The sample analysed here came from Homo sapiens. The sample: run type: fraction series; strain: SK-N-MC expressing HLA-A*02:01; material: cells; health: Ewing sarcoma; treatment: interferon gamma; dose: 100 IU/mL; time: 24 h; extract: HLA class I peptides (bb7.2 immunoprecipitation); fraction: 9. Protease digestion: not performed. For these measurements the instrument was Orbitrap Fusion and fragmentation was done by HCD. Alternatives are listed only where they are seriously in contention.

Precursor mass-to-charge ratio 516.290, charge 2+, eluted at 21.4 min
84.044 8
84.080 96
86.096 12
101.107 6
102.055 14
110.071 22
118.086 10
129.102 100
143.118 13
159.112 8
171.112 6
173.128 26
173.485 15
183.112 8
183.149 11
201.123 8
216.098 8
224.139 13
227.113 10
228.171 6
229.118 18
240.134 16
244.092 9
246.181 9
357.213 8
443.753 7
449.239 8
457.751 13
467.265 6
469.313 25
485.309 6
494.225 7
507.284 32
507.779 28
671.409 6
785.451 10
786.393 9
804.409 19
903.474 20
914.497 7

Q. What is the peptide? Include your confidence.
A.
1. KVEKSVNEV, 99%

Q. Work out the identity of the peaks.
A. 84.04 (immonium E-H2O), 84.08 (immonium K-NH3), 101.11 (a1), 102.06 (immonium E), 118.09 (y1), 228.17 (b2), 229.12 (y2-H2O), 357.21 (b3), 449.24 (b8-NH3++), 457.75 (b8++), 485.31 (b4), 507.28 (precursor-H2O++), 507.78 (precursor-NH3++), 671.41 (b6), 785.45 (b7), 786.39 (y7-H2O), 804.41 (y7), 903.47 (y8), 914.50 (b8)